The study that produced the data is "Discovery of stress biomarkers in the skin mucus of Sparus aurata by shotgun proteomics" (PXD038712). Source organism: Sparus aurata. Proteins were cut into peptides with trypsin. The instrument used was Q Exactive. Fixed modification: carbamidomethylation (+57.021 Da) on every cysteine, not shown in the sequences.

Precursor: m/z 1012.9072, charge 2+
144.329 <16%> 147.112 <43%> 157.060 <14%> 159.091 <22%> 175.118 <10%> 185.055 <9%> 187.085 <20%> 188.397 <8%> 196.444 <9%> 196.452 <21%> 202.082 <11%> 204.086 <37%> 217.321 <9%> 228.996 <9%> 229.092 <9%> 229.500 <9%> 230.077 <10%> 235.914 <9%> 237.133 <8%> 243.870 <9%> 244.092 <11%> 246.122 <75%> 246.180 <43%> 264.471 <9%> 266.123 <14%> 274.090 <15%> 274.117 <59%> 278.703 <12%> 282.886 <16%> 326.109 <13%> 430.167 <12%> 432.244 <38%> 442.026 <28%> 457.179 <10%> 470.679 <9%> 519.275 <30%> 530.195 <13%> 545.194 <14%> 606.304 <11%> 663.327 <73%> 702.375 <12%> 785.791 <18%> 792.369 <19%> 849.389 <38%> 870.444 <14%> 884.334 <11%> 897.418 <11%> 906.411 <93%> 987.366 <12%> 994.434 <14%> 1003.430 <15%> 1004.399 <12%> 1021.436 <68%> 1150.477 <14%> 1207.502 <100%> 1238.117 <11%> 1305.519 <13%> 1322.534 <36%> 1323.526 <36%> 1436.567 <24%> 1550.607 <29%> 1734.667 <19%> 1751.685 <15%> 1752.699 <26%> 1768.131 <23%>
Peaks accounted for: 147.112 [y1 +K] | 246.180 [y2 +V] | 432.244 [y4 +GE] | 519.275 [y5 +S] | 606.304 [y6 +S] | 663.327 [y7 +G] | 792.369 [y8 +E] | 849.389 [y9 +G] | 906.411 [y10 +G] | 1021.436 [y11 +D] | 1150.477 [y12 +E] | 1207.502 [y13 +G] | 1322.534 [y14 +D] | 1436.567 [y15 +N] | 1550.607 [y16 +N] | 1751.685 [y18 +SN] | 274.117 [b2 +SW] | 1003.430 [y11-H2O] | 1734.667 [y18-NH3] | 457.179 [b4-H2O] | 246.122 [a2] | 202.082 [int. SN] | 229.092 [int. NN] | 230.077 [int. ND] | 244.092 [int. GGE] | 430.167 [int. SNNN] | 159.091 [W immonium] | 1323.526 [y14 isotope] | 1752.699 [y18 isotope]
Best candidate: SWSNNNDGEDGGEGSSGEVK, probability 99%
PTMs: none | Chemical formula: C79H117N25O38 | Monoisotopic mass: 2023.7991 Da | Precursor mass error: +0.4 ppm | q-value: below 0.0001 | From protein: Deoxynucleoside triphosphate triphosphohydrolase SAMHD1 (SAMHD1, A0A671W7M4) | Species: Sparus aurata | Observed mass: 2023.800 Da | Stretches of unproven order: S1-W2, S3-N4, G17-E18